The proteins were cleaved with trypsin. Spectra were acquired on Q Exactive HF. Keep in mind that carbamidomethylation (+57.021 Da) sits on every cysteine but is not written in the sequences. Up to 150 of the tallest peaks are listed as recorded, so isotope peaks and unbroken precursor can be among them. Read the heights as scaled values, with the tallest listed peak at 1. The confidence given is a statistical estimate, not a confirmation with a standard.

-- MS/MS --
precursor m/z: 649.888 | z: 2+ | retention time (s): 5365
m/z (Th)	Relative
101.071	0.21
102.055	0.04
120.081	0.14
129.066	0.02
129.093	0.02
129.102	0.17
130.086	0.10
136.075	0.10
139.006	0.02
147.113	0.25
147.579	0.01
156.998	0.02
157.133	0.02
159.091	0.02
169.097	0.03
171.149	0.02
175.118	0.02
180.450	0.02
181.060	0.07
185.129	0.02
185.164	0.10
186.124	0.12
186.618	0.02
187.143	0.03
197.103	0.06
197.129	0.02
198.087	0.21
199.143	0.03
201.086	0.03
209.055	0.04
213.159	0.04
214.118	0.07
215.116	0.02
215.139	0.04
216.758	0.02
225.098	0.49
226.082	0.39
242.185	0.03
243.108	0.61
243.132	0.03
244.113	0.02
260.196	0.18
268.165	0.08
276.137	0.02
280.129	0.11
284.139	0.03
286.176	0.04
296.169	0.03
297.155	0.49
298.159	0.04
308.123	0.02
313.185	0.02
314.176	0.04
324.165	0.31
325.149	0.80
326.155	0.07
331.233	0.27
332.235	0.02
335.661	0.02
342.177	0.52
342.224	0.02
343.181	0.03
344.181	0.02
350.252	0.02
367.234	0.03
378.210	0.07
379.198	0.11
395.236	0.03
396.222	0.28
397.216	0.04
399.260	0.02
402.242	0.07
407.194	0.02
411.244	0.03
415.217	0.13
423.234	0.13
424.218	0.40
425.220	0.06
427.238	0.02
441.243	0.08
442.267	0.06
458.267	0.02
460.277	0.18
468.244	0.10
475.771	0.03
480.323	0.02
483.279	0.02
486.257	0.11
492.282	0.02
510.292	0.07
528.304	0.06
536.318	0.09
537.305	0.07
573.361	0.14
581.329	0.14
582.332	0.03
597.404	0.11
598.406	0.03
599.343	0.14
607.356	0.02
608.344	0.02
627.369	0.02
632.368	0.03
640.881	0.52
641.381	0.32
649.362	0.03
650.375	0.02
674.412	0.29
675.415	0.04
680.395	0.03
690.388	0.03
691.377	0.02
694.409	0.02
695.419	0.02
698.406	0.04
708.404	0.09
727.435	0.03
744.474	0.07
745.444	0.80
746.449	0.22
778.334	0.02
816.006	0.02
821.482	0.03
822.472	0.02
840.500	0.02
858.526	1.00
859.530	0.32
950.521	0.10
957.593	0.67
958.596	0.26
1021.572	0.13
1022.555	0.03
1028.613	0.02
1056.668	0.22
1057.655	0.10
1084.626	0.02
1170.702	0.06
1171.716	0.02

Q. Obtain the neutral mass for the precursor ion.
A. 1297.761 Da = 2 × (m/z − 1.00728).

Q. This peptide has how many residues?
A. 12 residues long.

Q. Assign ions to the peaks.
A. 147.113 y1 +K; 260.196 y2 +L; 331.233 y3 +A; 460.277 y4 +E; 573.361 y5 +I; 674.412 y6 +T; 745.444 y7 +A; 858.526 y8 +L; 957.593 y9 +V; 1056.668 y10 +V; 1170.702 y11 +N; 243.108 b2 +QN; 342.177 b3 +V; 441.243 b4 +V; 129.102 y1-18; 130.086 y1-17; 242.185 y2-18; 442.267 y4-18; 727.435 y7-18; 225.098 b2-18; 226.082 b2-17; 324.165 b3-18; 325.149 b3-17; 423.234 b4-18; 424.218 b4-17; 536.318 b5-18; 537.305 b5-17; 607.356 b6-18; 608.344 b6-17; 708.404 b7-18; 821.482 b8-18; 822.472 b8-17; 950.521 b9-18; 1021.572 b10-18; 1022.555 b10-17; 101.071 a1; 215.116 a2; 640.881 precursor-18^2+; 157.133 int(LA-28); 171.149 int(VV-28); 185.129 int(LA); 185.164 int(VL-28); 186.124 int(NV-28); 187.143 int(TI-28); 197.129 int(TI-18); 199.143 int(VV); 201.086 int(EA); 213.159 int(VL); 214.118 int(NV); 215.139 int(TI); 243.132 int(IE); 268.165 int(LAT-18); 286.176 int(LAT); 313.185 int(NVV); 344.181 int(TIE); 399.260 int(LATI); 415.217 int(ATIE); 102.055 E immonium; 244.113 b2 isotope; 326.155 b3-17 isotope; 332.235 y3 isotope; 343.181 b3 isotope; 425.220 b4-17 isotope; 641.381 precursor-18^2+ isotope; 675.415 y6 isotope; 746.449 y7 isotope; 859.530 y8 isotope; 958.596 y9 isotope

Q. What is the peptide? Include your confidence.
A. QNVVLATIEALK (prob. 99%)